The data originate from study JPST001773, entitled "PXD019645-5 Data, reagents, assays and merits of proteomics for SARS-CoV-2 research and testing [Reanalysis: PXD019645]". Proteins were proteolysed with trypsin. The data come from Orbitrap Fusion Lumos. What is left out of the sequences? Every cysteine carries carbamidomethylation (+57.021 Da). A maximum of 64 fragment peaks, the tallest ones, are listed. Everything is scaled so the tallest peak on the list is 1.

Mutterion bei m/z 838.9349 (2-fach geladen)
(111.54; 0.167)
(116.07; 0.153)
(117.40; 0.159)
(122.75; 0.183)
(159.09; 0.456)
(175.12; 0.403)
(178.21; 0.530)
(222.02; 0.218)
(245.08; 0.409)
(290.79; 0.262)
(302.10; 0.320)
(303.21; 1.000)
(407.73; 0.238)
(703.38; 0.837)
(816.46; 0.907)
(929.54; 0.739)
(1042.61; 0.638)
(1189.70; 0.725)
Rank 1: DEGWFLILGEVDKR
P(correct): 99%
Not ruled out: none close
Mods: none
Elemental formula: C77H117N19O23
Mass error: -1.0 ppm
Explained intensity: 77%
Precursor neutral mass: 1675.855 Da
Order taken from the database: D1-E2, G9-D12
Identified fragments:
* 159.09 = imm(W)
* 175.12 = y1
* 245.08 = b2
* 302.10 = b3
* 303.21 = y2
* 703.38 = y6
* 816.46 = y7
* 929.54 = y8
* 1042.61 = y9
* 1189.70 = y10